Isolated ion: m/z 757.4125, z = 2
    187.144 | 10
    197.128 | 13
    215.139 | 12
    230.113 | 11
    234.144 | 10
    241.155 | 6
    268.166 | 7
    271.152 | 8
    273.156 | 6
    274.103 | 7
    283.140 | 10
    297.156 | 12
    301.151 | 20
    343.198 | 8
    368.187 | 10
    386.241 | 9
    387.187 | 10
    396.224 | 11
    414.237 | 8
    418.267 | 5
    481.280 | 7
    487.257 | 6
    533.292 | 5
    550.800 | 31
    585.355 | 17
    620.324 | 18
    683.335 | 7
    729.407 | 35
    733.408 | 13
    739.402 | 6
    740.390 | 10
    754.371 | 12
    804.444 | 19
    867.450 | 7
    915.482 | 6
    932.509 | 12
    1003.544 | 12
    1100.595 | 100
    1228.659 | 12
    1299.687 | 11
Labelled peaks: 187.144 (a2); 197.128 (b2-H2O); 215.139 (b2); 230.113 (int(TAG)); 234.144 (y2); 268.166 (b3-H2O); 274.103 (int(SDA)); 297.156 (int(PAQ)); 301.151 (int(TAGA)); 343.198 (b4); 386.241 (a5); 387.187 (int(AISD)); 396.224 (b5-H2O); 414.237 (b5); 418.267 (y4); 481.280 (int(PAQAI)); 533.292 (y5); 550.800 (y11++); 620.324 (y6); 733.408 (y7); 804.444 (y8); 915.482 (y9-NH3); 932.509 (y9); 1003.544 (y10); 1100.595 (y11); 1228.659 (y13); 1299.687 (y14)
Sequence: LTAGAPAQAISDAISK [firm, 99%]
Modified residues: none
Molecular formula: C65H112N18O23
Matched intensity: 74%
Backbone bonds with an ion: 12 of 15
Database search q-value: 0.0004
Neutral mass: 1512.810 Da

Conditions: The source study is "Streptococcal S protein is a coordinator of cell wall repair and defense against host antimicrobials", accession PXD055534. The origin of the sample is Streptococcus pneumoniae D39. Recorded for this sample: strain: D39; material: cell lysate; medium: C+Y medium; time: exponential phase (OD600 0.2); extract: GFP-Trap pull-down. Protease for the digest: trypsin. MS/MS acquired on Orbitrap Exploris 480.